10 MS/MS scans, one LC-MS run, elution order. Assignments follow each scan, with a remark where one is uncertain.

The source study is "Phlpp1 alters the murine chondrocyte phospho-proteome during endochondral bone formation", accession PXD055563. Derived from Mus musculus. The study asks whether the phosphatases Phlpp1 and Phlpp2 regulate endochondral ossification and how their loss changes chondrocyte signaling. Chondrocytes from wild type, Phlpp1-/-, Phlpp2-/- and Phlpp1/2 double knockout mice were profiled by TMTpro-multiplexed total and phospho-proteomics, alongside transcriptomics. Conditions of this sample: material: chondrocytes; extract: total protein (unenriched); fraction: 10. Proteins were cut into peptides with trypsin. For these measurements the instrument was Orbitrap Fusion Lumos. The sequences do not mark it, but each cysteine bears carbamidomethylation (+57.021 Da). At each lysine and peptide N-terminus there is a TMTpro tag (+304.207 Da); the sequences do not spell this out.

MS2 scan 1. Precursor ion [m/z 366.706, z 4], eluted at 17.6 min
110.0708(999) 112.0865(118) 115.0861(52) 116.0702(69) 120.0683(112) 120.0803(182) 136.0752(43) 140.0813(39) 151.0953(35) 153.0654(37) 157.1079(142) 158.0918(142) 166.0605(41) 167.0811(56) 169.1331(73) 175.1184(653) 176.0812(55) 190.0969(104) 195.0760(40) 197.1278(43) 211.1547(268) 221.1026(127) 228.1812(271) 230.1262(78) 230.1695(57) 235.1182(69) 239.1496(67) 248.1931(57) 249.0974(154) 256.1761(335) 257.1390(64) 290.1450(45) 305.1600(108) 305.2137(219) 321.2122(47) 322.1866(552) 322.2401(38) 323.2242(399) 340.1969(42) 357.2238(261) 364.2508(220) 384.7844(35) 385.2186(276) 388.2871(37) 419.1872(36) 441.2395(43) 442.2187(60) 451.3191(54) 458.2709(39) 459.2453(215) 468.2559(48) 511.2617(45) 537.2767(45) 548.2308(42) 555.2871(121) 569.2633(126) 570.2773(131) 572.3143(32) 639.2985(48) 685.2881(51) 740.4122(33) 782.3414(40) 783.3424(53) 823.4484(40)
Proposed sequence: RVETSQHFR
Conf.: 35%
Peak identities:
| m/z | ion |
|---|---|
| 175.1184 | y1 |
| 322.1866 | y2 |
| 459.2453 | y3 |
| 230.1262 | y3++ |
| 157.1079 | y1-H2O |
| 158.0918 | y1-NH3 |
| 305.1600 | y2-NH3 |
| 442.2187 | y3-NH3 |
| 570.2773 | y4-NH3 |
| 110.0708 | Imm-H |
| 112.0865 | Imm-R-NH3 |
| 120.0803 | Imm-F |
| 305.2137 | cleaved tag |

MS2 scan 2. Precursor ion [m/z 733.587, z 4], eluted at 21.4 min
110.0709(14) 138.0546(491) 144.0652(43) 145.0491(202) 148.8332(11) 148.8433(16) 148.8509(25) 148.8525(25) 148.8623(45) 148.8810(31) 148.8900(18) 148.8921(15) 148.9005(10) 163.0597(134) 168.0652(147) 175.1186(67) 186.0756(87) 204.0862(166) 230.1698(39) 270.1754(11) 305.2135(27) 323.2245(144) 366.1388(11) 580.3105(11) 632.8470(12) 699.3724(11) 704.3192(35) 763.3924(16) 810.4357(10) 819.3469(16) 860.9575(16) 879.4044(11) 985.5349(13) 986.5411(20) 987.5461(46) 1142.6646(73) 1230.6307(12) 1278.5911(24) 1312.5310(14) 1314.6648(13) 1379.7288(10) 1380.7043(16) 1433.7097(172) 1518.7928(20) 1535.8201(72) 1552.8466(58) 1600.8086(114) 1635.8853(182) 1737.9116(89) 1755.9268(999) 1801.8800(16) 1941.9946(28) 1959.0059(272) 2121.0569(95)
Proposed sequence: no reliable match

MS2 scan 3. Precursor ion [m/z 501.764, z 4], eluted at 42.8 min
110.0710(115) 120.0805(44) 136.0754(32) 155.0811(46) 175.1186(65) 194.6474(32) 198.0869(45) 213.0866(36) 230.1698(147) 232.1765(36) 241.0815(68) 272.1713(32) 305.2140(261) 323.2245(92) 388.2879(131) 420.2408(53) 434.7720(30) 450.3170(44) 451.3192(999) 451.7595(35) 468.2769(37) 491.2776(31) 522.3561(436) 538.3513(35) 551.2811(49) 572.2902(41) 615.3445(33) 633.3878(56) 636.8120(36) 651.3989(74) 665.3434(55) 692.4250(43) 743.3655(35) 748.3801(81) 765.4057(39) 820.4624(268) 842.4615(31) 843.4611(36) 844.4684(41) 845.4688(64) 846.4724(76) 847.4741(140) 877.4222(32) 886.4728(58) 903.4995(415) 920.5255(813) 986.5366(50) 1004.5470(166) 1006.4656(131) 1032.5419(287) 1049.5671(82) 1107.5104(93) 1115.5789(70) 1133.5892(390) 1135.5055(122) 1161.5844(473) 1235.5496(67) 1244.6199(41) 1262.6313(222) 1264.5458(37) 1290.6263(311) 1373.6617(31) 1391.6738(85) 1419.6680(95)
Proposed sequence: unassigned

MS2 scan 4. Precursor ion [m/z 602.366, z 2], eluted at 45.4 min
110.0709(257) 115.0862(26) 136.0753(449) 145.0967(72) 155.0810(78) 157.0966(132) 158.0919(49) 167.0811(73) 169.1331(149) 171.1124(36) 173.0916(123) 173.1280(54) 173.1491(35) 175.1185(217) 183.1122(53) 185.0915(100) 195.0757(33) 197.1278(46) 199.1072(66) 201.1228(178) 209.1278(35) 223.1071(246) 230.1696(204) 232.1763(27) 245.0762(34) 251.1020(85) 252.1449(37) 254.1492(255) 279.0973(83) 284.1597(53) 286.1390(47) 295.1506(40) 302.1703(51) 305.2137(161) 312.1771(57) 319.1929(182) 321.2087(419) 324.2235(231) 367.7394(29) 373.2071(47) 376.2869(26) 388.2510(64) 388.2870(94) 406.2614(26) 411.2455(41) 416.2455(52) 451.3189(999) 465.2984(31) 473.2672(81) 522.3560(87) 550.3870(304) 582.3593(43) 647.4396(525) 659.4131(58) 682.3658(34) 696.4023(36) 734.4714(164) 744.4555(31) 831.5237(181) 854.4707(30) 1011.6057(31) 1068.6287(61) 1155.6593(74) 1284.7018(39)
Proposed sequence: unassigned

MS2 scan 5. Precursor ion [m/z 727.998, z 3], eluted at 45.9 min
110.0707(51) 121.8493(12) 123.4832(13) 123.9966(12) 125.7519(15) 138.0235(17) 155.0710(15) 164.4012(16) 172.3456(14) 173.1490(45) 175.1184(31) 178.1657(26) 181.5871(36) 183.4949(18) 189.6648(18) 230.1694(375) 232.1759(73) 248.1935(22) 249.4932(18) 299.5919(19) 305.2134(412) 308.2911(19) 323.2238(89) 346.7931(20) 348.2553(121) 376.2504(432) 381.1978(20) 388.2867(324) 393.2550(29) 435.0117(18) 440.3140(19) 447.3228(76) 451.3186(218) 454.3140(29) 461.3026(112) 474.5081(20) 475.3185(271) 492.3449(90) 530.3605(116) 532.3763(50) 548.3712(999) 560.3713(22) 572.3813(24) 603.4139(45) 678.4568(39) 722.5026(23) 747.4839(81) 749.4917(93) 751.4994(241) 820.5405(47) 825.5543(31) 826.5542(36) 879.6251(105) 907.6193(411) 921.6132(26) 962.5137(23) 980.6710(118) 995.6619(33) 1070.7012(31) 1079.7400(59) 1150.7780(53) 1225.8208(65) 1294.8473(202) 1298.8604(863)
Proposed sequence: no peptide assigned

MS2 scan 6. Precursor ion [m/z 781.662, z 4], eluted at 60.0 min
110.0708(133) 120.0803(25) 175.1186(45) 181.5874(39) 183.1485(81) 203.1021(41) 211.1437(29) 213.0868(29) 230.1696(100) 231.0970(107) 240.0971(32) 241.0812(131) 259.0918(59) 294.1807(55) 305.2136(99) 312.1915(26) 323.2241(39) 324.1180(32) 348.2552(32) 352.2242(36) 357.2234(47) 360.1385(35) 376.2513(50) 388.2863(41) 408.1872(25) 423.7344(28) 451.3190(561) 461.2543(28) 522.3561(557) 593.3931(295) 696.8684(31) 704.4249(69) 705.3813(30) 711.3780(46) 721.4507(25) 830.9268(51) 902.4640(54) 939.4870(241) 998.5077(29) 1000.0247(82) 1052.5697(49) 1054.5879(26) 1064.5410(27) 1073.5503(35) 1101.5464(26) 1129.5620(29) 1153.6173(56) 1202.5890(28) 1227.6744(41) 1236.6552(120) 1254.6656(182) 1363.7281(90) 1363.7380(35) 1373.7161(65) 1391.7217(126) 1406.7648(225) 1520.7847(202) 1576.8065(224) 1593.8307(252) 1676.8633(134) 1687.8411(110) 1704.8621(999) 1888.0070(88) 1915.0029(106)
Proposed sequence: not identified

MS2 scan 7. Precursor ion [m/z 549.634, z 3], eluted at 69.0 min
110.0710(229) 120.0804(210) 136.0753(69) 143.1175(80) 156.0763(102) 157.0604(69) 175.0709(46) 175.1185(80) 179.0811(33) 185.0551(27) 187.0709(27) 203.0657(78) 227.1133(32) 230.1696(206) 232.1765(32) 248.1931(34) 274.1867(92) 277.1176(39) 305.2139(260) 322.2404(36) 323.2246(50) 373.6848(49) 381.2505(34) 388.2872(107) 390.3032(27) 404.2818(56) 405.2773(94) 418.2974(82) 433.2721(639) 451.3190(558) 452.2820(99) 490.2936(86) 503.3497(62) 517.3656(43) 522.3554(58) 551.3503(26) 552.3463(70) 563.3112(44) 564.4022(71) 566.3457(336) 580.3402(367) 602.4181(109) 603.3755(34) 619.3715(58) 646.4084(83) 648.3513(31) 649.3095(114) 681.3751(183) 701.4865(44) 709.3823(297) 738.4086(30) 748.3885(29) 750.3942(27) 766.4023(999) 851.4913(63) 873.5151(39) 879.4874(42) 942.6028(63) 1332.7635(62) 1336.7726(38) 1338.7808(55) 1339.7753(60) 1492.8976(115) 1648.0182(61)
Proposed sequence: QFEGLSDDK
Conf.: 99%
Modified residues: only the fixed ones
Theoretical neutral mass: 1645.8808 Da
Protein: Erlin-2 (Erlin2, Q8BFZ9)
Protein positions: 315-323
Stretches of unproven order: none
Peak identities:
| m/z | ion |
|---|---|
| 451.3190 | y1 |
| 566.3457 | y2 |
| 681.3751 | y3 |
| 433.2721 | b1 |
| 580.3402 | b2 |
| 709.3823 | b3 |
| 766.4023 | b4 |
| 879.4874 | b5 |
| 750.3942 | y4-H2O |
| 563.3112 | b2-NH3 |
| 748.3885 | b4-H2O |
| 405.2773 | a1 |
| 552.3463 | a2 |
| 738.4086 | a4 |
| 851.4913 | a5 |
| 175.0709 | internal SD-CO |
| 185.0551 | internal SD-H2O |
| 187.0709 | internal EG |
| 203.0657 | internal SD |
| 277.1176 | internal FE |
| 120.0804 | Imm-F |
| 305.2139 | cleaved tag |

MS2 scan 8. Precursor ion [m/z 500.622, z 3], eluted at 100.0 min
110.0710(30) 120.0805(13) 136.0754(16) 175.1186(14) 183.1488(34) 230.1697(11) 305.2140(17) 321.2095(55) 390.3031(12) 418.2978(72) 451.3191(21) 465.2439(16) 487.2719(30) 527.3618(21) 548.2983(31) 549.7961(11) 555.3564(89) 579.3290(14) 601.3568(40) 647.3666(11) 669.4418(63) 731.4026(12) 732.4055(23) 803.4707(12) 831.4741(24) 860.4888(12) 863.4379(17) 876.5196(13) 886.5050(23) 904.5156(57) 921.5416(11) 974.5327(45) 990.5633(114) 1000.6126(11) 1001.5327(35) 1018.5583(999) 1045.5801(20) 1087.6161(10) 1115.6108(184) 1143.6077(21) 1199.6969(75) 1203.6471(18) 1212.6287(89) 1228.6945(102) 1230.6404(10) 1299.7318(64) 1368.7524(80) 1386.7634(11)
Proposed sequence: no confident match

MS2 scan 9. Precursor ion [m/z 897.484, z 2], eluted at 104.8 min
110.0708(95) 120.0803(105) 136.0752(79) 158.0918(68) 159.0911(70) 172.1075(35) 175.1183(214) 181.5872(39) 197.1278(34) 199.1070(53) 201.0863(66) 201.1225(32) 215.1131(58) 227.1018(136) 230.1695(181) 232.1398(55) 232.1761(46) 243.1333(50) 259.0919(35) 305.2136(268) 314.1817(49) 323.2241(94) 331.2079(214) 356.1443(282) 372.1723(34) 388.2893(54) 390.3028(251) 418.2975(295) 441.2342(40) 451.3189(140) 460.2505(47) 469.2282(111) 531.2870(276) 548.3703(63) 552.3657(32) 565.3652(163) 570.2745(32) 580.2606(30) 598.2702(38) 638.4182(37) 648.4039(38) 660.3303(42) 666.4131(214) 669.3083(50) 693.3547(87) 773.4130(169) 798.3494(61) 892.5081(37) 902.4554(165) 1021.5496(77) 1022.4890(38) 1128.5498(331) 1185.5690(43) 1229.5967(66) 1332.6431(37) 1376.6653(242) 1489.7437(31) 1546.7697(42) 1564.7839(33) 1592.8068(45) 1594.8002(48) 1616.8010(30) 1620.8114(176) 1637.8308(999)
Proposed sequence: IFTPEELEAEVGR
Conf.: 99%
Modified residues: only the fixed ones
Theoretical neutral mass: 1792.9532 Da
Protein: Heat shock 70 kDa protein 13 (Hspa13, Q8BM72)
Protein positions: 106-118
Stretches of unproven order: P4-E5
Peak identities:
| m/z | ion |
|---|---|
| 175.1183 | y1 |
| 232.1398 | y2 |
| 331.2079 | y3 |
| 460.2505 | y4 |
| 531.2870 | y5 |
| 660.3303 | y6 |
| 773.4130 | y7 |
| 902.4554 | y8 |
| 1128.5498 | y10 |
| 1229.5967 | y11 |
| 1376.6653 | y12 |
| 418.2975 | b1 |
| 565.3652 | b2 |
| 666.4131 | b3 |
| 892.5081 | b5 |
| 1021.5496 | b6 |
| 158.0918 | y1-NH3 |
| 215.1131 | y2-NH3 |
| 314.1817 | y3-NH3 |
| 648.4039 | b3-H2O |
| 390.3028 | a1 |
| 638.4182 | a3 |
| 199.1070 | internal TP |
| 201.0863 | internal EA |
| 227.1018 | internal PE |
| 243.1333 | internal EL |
| 259.0919 | internal EE |
| 356.1443 | internal PEE |
| 372.1723 | internal EEL |
| 469.2282 | internal PEEL |
| 598.2702 | internal PEELE |
| 669.3083 | internal PEELEA |
| 120.0803 | Imm-F |
| 305.2136 | cleaved tag |

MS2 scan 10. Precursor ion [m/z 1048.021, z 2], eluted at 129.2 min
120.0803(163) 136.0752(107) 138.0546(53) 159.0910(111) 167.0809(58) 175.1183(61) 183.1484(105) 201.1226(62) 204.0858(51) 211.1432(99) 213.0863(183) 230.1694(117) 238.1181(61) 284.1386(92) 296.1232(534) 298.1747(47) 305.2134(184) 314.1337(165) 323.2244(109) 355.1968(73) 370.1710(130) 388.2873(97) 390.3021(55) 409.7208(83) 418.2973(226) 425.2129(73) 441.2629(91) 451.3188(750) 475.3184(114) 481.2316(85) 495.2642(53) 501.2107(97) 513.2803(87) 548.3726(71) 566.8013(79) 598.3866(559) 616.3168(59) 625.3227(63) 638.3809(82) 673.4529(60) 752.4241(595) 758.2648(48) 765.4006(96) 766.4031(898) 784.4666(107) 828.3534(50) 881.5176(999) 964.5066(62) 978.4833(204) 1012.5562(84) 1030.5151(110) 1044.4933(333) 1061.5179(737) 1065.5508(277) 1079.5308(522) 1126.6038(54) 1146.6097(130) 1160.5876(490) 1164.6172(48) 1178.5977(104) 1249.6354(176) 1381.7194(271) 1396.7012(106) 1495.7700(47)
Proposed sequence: not identified